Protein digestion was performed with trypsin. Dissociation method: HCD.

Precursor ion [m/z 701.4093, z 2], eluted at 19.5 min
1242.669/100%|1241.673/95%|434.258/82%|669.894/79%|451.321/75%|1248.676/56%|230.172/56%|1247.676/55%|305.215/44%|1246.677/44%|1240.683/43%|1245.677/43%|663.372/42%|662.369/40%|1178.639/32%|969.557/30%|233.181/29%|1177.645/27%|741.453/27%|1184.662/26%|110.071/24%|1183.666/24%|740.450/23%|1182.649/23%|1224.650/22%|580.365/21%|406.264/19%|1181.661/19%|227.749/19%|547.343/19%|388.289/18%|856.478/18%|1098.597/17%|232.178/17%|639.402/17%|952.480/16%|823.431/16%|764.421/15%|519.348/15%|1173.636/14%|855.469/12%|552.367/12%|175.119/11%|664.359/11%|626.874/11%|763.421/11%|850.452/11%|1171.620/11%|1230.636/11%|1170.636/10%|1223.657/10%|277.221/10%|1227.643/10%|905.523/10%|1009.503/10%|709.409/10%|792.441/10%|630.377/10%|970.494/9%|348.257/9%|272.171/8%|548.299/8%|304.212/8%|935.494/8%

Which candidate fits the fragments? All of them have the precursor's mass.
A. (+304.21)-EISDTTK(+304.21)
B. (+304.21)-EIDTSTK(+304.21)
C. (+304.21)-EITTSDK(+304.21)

B: (+304.21)-EIDTSTK(+304.21). Match counts for b and y ions: 6 for A, 9 for B and 4 for C.

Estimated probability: 0.99
Annotation: [(451.321, "y1"), (552.367, "y2"), (639.402, "y3"), (740.450, "y4"), (434.258, "b1"), (547.343, "b2"), (662.369, "b3"), (763.421, "b4"), (850.452, "b5"), (406.264, "a1"), (519.348, "a2"), (305.215, "cleaved tag")]